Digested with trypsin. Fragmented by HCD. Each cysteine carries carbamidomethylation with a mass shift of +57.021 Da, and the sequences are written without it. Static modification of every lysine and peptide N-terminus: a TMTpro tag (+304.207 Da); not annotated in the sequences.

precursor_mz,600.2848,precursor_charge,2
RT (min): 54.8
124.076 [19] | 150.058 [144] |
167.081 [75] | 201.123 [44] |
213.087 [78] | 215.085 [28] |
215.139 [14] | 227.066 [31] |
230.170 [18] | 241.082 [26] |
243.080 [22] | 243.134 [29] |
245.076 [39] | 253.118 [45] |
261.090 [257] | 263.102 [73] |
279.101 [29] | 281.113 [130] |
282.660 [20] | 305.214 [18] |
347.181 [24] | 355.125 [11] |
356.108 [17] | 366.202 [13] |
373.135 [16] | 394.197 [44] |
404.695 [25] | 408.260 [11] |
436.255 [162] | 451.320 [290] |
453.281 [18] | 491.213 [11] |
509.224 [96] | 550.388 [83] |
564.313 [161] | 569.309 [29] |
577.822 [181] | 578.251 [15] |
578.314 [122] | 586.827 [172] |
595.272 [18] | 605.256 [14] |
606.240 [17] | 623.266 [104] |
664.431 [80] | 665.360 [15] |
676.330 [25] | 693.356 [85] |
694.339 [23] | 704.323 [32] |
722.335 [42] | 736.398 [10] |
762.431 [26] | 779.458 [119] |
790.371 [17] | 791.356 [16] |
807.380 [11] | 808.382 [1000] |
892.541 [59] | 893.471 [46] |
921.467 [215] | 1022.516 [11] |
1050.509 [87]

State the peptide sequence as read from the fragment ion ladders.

With a charge of 2+, the precursor at m/z 600.2848 amounts to 1198.555 Da as a neutral molecule.

b series, read from the N-terminus, beginning at a proton (1.007):
b1 436.255: +435.248 = M with the terminal +304.21
b2 564.313: +128.058 = Q
b3 693.356: +129.043 = E
b4 808.382: +115.026 = D
b5 921.467: +113.085 = L/I
b6 1050.509: +129.042 = E
(MH+ - H2O) less the final b ion: 131.04 = M

Calculated mass 1198.553 Da; matched peptide MQEDIEM. These steps cannot tell L from I.

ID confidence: 99%
Peak assignments:
- y1, 150.058
- int. IE-CO, 215.139
- int. ED-H2O, 227.066
- int. IE, 243.134
- int. ED, 245.076
- y2-H2O, 261.090
- y2, 279.101
- cleaved tag, 305.214
- int. QED-H2O, 355.125
- int. QED, 373.135
- a1, 408.260
- b1, 436.255
- b2, 564.313
- a3, 665.360
- b3-NH3, 676.330
- b3, 693.356
- b4-H2O, 790.371
- b4-NH3, 791.356
- b4, 808.382
- a5, 893.471
- b5, 921.467
- a6, 1022.516
- b6, 1050.509